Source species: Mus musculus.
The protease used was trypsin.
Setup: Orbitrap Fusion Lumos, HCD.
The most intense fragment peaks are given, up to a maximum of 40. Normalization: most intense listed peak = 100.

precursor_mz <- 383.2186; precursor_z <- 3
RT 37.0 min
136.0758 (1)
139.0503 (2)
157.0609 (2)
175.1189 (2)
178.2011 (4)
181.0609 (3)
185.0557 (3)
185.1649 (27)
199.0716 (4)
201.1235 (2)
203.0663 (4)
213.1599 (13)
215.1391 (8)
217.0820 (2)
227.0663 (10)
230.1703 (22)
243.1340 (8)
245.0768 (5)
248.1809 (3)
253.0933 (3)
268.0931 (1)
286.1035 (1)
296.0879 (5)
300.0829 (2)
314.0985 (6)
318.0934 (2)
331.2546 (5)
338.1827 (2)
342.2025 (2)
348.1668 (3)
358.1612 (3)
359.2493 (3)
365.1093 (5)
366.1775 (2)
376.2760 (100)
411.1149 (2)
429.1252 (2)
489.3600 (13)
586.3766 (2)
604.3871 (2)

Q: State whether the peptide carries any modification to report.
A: Yes. Modification entry: a TMT 6/10/11-plex tag on K8.

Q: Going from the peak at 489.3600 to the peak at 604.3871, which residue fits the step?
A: Difference 115.0271, in line with aspartate (D) (residue mass 115.0269).

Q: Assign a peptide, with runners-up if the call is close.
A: VLEDSDLK(+229.16) (prob. 98%)

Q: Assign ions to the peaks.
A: 185.0557 = internal DS-H2O | 185.1649 = a2+ | 203.0663 = internal DS | 213.1599 = b2+ | 215.1391 = internal LE-CO | 217.0820 = internal ED-CO | 227.0663 = internal ED-H2O | 230.1703 = intact tag | 243.1340 = internal LE | 245.0768 = internal ED | 300.0829 = internal DSD-H2O | 318.0934 = internal DSD | 342.2025 = b3+ | 358.1612 = internal LED | 359.2493 = y1-NH3+ | 376.2760 = y1+ | 489.3600 = y2+ | 586.3766 = y3-H2O+ | 604.3871 = y3+

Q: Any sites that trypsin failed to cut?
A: No missed cleavages.

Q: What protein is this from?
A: Endoplasmic reticulum chaperone BiP (Hspa5, P20029), residues 346 to 353.

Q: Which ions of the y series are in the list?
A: y1, y2 and y3.

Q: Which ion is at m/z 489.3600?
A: m/z 489.3600 is labelled y2+, which refers to the last 2 residues (LK), charge 1+.